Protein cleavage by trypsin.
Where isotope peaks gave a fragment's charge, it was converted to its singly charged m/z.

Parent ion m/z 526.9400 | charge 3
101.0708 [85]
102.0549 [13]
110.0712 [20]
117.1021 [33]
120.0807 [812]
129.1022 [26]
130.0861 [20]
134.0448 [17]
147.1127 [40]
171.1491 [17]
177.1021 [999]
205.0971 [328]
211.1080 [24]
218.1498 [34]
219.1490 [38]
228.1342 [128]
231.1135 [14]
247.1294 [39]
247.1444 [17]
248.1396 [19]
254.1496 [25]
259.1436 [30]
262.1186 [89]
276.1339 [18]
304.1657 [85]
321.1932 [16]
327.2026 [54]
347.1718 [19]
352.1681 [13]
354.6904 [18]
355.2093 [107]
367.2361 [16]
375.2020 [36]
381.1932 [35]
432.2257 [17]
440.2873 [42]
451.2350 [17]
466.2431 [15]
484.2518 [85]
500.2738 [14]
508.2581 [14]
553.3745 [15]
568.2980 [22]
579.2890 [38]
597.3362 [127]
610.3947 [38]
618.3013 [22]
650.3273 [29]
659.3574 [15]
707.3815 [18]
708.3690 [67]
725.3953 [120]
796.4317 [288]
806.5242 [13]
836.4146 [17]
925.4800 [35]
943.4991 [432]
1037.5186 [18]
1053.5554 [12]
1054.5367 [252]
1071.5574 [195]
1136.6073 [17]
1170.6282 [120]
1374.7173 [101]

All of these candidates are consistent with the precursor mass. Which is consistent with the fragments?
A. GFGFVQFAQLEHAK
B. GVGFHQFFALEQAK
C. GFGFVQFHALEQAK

Best fit: A
How many b and y ions does each candidate match? 15 for A, 2 for B and 11 for C.

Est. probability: 0.99
Ion assignments: 101.0708 imm Q, 102.0549 imm E, 110.0712 imm H, 120.0807 imm F, 129.1022 y1-H2O, 130.0861 y1-NH3, 147.1127 y1, 177.1021 a2, 205.0971 b2, 218.1498 y2, 219.1490 FV-CO internal, 228.1342 VQ internal, 247.1444 FV internal, 248.1396 QF-CO internal, 262.1186 b3, 276.1339 QF internal, 304.1657 GFV internal, 347.1718 QFA internal, 352.1681 FGF internal, 354.6904 y6-NH3(2+), 355.2093 y3, 375.2020 FVQ internal, 432.2257 GFVQ internal, 451.2350 FGFV internal, 466.2431 y4-H2O, 484.2518 y4, 508.2581 b5, 597.3362 y5, 618.3013 b6-H2O, 659.3574 y11(2+), 707.3815 y6-H2O, 708.3690 y6-NH3, 725.3953 y6, 796.4317 y7, 836.4146 b8-H2O, 943.4991 y8, 1053.5554 y9-H2O, 1054.5367 y9-NH3, 1071.5574 y9, 1170.6282 y10, 1374.7173 y12